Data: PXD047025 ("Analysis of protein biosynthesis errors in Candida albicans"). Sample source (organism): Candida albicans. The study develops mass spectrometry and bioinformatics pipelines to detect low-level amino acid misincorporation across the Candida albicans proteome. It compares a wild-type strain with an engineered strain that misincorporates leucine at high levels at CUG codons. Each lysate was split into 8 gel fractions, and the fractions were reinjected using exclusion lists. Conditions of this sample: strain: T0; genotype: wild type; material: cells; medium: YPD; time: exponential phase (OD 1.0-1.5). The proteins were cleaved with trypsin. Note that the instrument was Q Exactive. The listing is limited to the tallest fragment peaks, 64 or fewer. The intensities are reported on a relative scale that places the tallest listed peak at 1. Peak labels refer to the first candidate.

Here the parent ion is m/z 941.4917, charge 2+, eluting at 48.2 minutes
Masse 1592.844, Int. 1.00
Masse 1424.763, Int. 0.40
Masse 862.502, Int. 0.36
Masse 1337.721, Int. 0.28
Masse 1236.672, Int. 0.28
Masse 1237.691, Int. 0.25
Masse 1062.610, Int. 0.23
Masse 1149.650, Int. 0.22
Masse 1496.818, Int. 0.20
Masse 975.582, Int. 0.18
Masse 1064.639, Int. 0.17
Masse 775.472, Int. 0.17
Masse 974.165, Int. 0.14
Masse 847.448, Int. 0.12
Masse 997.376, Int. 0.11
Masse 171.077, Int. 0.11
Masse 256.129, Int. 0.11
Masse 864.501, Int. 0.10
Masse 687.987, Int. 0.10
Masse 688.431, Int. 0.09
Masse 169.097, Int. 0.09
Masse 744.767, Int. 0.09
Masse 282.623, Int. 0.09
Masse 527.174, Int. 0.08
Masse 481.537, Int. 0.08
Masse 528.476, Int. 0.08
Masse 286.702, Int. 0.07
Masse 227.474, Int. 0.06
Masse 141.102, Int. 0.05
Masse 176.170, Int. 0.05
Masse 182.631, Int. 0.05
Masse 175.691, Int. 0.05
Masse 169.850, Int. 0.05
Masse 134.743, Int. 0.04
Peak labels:
688.431  y6
775.472  y7 +S
862.502  y8 +S
975.582  y9 +I
1062.610  y10 +S
1149.650  y11 +S
1236.672  y12 +S
1337.721  y13 +T
1424.763  y14 +S
1592.844  y16 +PA
847.448  y17++ +T
171.077  b2-H2O
141.102  int. PA-CO
169.097  int. PA
256.129  int. PAS
Ranking:
- STTPASTSSSISSTLVLSR [high, 99%]
Molecular formula: C77H136N22O32
Calculated monoisotopic mass: 1880.9691 Da
From protein: Large ribosomal subunit protein mL46 (CAALFM_C500820WA, Q59X93)
Neutral mass: 1880.969 Da
Termini: one end was not made by the enzyme